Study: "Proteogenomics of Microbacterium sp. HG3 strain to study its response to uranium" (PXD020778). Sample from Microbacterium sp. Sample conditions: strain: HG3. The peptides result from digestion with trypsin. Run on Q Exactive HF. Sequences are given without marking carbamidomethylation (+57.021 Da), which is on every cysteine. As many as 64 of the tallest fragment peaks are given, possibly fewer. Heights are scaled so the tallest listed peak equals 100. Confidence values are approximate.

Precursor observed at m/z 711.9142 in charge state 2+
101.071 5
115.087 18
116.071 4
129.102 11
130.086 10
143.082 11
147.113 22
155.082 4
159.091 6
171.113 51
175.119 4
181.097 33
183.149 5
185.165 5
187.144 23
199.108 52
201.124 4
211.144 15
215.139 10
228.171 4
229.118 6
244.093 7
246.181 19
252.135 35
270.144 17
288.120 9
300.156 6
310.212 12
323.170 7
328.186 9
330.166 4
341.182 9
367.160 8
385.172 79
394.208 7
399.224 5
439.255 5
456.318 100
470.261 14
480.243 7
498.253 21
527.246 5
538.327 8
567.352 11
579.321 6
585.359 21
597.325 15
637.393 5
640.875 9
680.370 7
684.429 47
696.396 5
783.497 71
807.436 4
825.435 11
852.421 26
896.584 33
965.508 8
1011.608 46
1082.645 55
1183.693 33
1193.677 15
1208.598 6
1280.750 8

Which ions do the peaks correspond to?
147.113 -> y1 | 246.181 -> y2 | 456.318 -> y4 | 585.359 -> y5 | 684.429 -> y6 | 783.497 -> y7 | 896.584 -> y8 | 1011.608 -> y9 | 1082.645 -> y10 | 1183.693 -> y11 | 1280.750 -> y12 | 640.875 -> y12²⁺ | 143.082 -> b2 | 341.182 -> b4 | 527.246 -> b6 | 129.102 -> y1-H2O | 130.086 -> y1-NH3 | 228.171 -> y2-H2O | 567.352 -> y5-H2O | 323.170 -> b4-H2O | 394.208 -> b5-H2O | 115.087 -> a2 | 171.113 -> internal-PT-CO | 181.097 -> internal-PT-H2O | 183.149 -> internal-PL-CO | 199.108 -> internal-PT | 201.124 -> internal-DI-CO | 211.144 -> internal-PL | 229.118 -> internal-DI | 252.135 -> internal-APT-H2O | 270.144 -> internal-APT | 288.120 -> internal-TAD | 300.156 -> internal-ADI | 310.212 -> internal-PLV | 328.186 -> internal-DIV | 385.172 -> internal-PTAD | 399.224 -> internal-ADIV | 439.255 -> internal-VEPL | 498.253 -> internal-PTADI | 597.325 -> internal-PTADIV

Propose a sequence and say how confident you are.
AAPTADIVVEPLVK
Reliability: confident, 99%
Apparently also in the isolation window: TLDQIGDTFGVTR, 2+, precursor 711.86. Ions: 175.119 -> y1 | 215.139 -> b2 | 330.166 -> b3 | 579.321 -> y5 | 680.370 -> y6 | 852.421 -> y8 | 965.508 -> y9 | 1208.598 -> y11